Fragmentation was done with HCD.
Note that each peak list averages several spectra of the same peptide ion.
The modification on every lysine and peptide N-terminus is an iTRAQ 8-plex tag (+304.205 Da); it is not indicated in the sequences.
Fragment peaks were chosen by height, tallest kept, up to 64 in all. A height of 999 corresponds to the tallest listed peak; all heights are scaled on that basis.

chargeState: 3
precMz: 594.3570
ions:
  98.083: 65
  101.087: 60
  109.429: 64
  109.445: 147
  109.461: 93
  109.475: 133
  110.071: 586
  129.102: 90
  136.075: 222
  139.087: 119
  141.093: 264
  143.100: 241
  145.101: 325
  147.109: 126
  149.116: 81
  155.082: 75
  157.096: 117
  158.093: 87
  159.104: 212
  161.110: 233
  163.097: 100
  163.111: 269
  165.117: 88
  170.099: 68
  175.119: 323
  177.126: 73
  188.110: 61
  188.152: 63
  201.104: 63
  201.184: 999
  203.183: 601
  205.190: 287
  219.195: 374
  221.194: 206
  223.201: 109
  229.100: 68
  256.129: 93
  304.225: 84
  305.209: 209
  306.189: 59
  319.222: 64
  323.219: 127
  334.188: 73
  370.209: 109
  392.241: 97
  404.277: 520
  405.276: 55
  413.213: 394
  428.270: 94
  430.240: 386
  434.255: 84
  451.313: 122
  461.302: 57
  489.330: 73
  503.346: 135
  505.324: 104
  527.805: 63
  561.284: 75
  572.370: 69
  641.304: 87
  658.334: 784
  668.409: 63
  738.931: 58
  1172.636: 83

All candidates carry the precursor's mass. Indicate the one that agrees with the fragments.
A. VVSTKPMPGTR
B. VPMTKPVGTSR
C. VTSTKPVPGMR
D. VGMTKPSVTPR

A, i.e. VVSTKPMPGTR.

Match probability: 0.99
Ions assigned:
158.093  y_1-NH3
175.119  y_1
256.129  int. PGT
305.209  intact tag
404.277  b_1
405.276  b_1 iso1
413.213  y_4-NH3
430.240  y_4
503.346  b_2
561.284  y_5
572.370  b_3-H2O
641.304  y_6-NH3
658.334  y_6